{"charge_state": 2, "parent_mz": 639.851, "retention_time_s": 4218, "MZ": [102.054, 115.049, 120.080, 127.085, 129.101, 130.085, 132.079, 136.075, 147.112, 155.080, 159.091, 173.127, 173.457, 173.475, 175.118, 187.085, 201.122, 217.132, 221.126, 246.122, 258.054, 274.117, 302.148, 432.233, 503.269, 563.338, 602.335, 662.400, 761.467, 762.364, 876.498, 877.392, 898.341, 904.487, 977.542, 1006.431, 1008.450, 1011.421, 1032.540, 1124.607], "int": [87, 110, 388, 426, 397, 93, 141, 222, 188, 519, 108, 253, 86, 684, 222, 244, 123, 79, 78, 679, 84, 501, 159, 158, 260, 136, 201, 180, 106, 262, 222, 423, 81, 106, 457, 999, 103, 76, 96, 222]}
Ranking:
* GPFTDVVTTTLK	almost certain
Chemical formula: C58H95N13O19
Backbone bonds with an ion: 7 of 11
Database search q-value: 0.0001
From protein: Vesicle-associated membrane-associated B-like isoform X1 (ROHU_020108, A0A498LN48)
Organism: Labeo rohita
Neutral mass: 1277.687 Da
Order taken from the database: G1-P2, T8-L11
Ions assigned: 120.080 imm F, 127.085 a2, 129.101 y1-H2O, 130.085 y1-NH3, 147.112 y1, 155.080 b2, 302.148 b3, 563.338 y5, 602.335 y11-H2O++, 662.400 y6, 761.467 y7, 876.498 y8, 977.542 y9, 1124.607 y10
Another precursor seems to contribute: SWEDC(cam)VAWAR, charge 2, m/z 640.28; its peaks: 175.118 y1, 274.117 b2, 432.233 y3, 503.269 y4, 762.364 y6, 877.392 y7, 1006.431 y8

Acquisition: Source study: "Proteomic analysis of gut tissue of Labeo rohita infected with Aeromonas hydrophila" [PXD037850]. The sample was obtained from Labeo rohita. Sample conditions: material: intestine tissue; treatment: vehicle (PBS injection); time: 48 hours post infection. The protein sample was treated with trypsin for digestion. MS2 spectra: HCD, acquired on Orbitrap Fusion.